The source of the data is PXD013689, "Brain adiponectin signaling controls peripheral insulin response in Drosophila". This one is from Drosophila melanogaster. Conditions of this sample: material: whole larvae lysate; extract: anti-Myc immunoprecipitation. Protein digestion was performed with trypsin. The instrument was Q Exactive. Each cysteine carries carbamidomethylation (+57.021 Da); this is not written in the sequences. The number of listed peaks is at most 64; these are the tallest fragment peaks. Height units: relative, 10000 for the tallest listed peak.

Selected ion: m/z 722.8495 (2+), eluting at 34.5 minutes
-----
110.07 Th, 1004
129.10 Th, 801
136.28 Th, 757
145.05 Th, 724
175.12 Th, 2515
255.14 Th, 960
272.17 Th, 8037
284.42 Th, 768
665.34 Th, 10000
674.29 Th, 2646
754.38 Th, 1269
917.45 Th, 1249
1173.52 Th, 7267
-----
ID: DQQRYPQQEPR (confidence 99%)
PTMs: none; Calculated monoisotopic mass: 1443.6855 Da; Precursor mass error: -0.7 ppm; Share of listed intensity explained: 89%; Source protein: Glutactin (Glt, P33438); Location: 671-681; Measured neutral mass: 1443.684 Da
Fragment assignments: y1 (175.12), y2-NH3 (255.14), y2 (272.17), y10++ (665.34), b5-NH3 (674.29), y6 (754.38), y7 (917.45), b9 (1173.52)